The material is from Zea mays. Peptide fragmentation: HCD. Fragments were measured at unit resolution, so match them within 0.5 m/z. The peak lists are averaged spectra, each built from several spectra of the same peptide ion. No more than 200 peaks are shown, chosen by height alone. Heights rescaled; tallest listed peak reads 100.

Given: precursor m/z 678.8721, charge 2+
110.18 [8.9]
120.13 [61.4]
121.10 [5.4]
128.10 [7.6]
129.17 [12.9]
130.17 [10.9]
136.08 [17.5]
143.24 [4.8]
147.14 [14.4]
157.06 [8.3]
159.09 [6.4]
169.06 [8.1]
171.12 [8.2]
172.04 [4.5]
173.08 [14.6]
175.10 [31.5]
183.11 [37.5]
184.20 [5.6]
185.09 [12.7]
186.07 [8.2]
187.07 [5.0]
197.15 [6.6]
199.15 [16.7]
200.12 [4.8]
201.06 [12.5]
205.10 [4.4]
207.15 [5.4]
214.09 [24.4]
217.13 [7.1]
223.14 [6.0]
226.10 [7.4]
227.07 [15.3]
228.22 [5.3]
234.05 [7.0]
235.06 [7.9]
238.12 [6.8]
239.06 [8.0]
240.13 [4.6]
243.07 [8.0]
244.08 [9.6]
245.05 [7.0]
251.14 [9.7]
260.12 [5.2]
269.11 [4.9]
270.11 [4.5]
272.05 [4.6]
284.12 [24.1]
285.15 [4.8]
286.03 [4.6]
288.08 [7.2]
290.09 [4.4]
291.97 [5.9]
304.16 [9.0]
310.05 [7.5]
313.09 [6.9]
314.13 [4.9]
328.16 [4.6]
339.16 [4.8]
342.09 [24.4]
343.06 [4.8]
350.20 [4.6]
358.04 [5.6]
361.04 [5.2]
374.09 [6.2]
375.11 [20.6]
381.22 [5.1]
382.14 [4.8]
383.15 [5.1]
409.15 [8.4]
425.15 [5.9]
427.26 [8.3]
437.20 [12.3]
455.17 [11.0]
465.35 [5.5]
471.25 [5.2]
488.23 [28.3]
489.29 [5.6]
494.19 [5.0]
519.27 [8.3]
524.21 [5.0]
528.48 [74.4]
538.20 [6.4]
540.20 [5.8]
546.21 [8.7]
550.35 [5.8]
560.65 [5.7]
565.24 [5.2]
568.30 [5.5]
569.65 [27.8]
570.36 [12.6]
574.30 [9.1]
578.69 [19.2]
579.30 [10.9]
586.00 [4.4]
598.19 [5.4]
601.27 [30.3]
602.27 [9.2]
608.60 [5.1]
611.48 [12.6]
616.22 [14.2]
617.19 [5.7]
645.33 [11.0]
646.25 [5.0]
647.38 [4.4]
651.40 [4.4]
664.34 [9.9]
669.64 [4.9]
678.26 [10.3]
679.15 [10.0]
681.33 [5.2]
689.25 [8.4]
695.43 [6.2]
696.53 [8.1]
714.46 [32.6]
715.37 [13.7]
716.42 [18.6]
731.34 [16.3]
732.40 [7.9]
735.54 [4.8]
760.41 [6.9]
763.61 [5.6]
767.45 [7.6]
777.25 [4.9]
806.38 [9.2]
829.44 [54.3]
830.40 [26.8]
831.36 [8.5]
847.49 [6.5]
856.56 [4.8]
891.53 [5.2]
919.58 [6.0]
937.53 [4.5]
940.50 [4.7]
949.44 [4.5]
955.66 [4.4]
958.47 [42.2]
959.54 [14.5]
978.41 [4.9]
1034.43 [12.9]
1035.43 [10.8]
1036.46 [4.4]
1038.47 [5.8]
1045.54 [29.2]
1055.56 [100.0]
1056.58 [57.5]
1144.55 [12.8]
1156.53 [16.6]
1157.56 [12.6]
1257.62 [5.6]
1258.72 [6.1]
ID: VTTPEDLLLAER
Assignment confidence: very high, 99%
Modifications: none | Formula: C59H101N15O21 | Monoisotopic mass: 1355.7296 Da | Explained intensity: 40%
Matched peaks: 175.10 y1, 304.16 y2, 375.11 y3, 488.23 y4, 601.27 y5, 714.46 y6, 829.44 y7, 958.47 y8, 1055.56 y9, 528.48 y9^2, 1156.53 y10, 1257.62 y11, 201.06 b2, 157.06 y1-H2O, 940.50 y8-H2O, 1038.47 y9-NH3, 183.11 b2-H2O, 284.12 b3-H2O, 381.22 b4-H2O, 173.08 a2, 489.29 y4 M+1, 602.27 y5 M+1, 715.37 y6 M+1, 830.40 y7 M+1, 959.54 y8 M+1, 1056.58 y9 M+1, 1157.56 y10 M+1